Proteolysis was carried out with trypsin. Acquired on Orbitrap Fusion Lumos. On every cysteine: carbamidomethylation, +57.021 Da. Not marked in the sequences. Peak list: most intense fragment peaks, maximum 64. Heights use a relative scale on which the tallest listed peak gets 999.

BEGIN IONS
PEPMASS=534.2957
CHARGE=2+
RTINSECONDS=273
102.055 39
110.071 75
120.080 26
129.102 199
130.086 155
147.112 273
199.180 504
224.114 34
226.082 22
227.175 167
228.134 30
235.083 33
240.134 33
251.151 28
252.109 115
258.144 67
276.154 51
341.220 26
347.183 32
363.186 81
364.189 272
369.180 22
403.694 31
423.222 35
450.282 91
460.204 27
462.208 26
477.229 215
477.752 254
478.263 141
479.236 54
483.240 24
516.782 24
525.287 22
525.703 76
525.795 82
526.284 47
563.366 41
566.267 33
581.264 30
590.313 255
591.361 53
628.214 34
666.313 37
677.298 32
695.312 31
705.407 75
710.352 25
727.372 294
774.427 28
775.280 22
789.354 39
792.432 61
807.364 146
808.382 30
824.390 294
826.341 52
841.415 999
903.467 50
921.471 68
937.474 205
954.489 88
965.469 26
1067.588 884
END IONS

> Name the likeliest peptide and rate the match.
1) LLNHLNSEK | 0.99

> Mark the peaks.
102.055 -> imm. E, 110.071 -> imm. H, 129.102 -> y(1)-H2O, 130.086 -> y(1)-NH3, 147.112 -> y(1), 199.180 -> a(2), 224.114 -> int. NH-CO, 227.175 -> b(2), 228.134 -> int. LN, 251.151 -> int. HL, 252.109 -> int. NH, 258.144 -> y(2)-H2O, 276.154 -> y(2), 341.220 -> b(3), 363.186 -> y(3), 364.189 -> y(6)^2+, 460.204 -> y(4)-NH3, 477.229 -> y(4), 477.752 -> y(8)^2+, 479.236 -> int. NHLN, 525.287 -> p-H2O^2+, 563.366 -> a(5), 590.313 -> y(5), 591.361 -> b(5), 705.407 -> b(6), 710.352 -> y(6)-NH3, 727.372 -> y(6), 774.427 -> b(7)-H2O, 792.432 -> b(7), 824.390 -> y(7)-NH3, 841.415 -> y(7), 903.467 -> b(8)-H2O, 921.471 -> b(8), 937.474 -> y(8)-NH3, 954.489 -> y(8), 1067.588 -> p

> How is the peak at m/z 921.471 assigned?
The peak at m/z 921.471 is b(8): the first 8 residues (LLNHLNSE), charge 1+.